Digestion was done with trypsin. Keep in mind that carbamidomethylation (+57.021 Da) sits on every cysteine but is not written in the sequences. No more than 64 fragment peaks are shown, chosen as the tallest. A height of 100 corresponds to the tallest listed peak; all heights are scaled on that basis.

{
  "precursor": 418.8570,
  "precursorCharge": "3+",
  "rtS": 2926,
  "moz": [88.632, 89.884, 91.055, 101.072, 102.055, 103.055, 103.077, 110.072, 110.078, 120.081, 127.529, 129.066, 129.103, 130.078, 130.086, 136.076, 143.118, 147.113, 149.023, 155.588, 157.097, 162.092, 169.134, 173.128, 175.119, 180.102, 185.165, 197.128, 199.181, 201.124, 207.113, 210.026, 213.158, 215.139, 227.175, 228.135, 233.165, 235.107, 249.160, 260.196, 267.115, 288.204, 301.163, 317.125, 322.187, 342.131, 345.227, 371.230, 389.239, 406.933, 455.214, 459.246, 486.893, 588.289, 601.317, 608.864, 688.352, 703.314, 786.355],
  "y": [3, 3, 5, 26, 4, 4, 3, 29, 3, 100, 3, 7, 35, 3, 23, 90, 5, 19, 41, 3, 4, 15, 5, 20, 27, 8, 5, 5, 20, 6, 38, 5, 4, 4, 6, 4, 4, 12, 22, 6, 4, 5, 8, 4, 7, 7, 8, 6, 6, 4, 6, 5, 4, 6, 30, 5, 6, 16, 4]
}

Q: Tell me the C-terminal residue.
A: Arginine, written R.

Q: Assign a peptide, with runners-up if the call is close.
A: GAYLM(ox)DEHFR - very high, 99%

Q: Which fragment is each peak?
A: a2 (101.07), imm(E) (102.06), imm(H) (110.07), imm(F) (120.08), b2 (129.07), imm(Y) (136.08), y1 (175.12), AY-CO internal (207.11), AY internal (235.11), y2 (322.19), y3 (459.25), y4 (588.29), y5 (703.31), y6-CH4SO (786.36)

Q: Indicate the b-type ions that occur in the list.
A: b2.